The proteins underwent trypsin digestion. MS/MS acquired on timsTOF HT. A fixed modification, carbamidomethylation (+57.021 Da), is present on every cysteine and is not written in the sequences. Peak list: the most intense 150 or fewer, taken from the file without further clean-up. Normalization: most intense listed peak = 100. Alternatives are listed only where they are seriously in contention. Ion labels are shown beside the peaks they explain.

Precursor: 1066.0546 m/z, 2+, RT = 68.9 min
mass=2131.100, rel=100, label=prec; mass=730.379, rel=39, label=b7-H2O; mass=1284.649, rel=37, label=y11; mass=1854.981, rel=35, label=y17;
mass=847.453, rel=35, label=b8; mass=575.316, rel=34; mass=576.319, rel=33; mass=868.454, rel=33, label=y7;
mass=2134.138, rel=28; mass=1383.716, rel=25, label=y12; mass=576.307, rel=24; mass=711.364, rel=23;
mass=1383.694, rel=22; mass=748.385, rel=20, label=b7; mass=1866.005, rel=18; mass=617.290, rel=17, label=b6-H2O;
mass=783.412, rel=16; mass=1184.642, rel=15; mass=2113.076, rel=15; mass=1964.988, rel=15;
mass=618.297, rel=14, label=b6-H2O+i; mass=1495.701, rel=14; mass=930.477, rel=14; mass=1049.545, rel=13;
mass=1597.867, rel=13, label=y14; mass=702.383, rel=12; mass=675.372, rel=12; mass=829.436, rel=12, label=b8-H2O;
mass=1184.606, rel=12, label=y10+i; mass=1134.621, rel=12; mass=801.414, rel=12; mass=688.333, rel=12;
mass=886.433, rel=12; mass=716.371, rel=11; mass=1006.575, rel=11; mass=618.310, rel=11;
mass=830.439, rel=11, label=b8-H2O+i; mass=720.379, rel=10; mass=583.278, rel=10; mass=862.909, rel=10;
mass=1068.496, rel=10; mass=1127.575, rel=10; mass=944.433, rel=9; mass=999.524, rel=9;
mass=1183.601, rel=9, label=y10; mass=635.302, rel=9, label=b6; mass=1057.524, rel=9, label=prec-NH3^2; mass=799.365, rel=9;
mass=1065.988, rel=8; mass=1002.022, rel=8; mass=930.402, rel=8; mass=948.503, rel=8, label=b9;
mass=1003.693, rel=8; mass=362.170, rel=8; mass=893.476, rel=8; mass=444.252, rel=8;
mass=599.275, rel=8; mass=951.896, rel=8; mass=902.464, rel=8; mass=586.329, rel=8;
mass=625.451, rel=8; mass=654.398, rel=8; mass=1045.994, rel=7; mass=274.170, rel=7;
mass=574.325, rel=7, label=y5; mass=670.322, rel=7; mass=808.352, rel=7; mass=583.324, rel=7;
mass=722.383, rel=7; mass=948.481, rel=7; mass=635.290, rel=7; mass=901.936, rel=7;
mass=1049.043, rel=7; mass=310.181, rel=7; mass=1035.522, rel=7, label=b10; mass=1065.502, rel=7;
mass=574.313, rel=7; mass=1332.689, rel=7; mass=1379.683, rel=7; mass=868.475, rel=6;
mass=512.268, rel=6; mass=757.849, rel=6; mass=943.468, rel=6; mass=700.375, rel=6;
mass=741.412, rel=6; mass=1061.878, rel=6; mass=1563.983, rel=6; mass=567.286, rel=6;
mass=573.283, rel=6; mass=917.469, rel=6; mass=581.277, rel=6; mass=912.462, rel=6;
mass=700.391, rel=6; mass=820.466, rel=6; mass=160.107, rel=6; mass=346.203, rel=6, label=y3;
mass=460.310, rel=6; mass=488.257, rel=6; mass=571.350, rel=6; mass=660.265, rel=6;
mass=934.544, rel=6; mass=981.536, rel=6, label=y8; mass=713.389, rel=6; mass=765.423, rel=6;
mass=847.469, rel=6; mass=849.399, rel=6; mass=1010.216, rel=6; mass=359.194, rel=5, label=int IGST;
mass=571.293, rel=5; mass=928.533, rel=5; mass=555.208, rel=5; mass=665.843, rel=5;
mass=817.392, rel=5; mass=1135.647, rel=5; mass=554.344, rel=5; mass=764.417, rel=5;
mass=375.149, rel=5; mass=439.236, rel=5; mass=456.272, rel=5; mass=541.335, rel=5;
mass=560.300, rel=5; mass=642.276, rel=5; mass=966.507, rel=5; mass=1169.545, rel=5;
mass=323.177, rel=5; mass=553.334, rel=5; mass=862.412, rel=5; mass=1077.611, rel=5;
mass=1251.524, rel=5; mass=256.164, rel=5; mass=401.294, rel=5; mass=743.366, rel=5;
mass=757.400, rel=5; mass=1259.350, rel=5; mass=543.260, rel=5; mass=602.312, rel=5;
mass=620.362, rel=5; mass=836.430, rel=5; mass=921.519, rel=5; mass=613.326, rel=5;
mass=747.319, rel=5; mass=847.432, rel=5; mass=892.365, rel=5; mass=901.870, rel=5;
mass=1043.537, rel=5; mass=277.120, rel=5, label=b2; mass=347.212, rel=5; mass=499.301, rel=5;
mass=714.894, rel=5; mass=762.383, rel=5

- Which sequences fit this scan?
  {"EFIGSTIVTSDIFFDIAQK": "99%"}

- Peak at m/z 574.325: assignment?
  m/z 574.325 is assigned as y5, that is, the last 5 residues (DIAQK), charge 1+.

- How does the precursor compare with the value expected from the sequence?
  A theoretical m/z of 1066.0515 puts the error at +2.9 ppm.

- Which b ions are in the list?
  b2, b6, b7, b8, b9 and b10.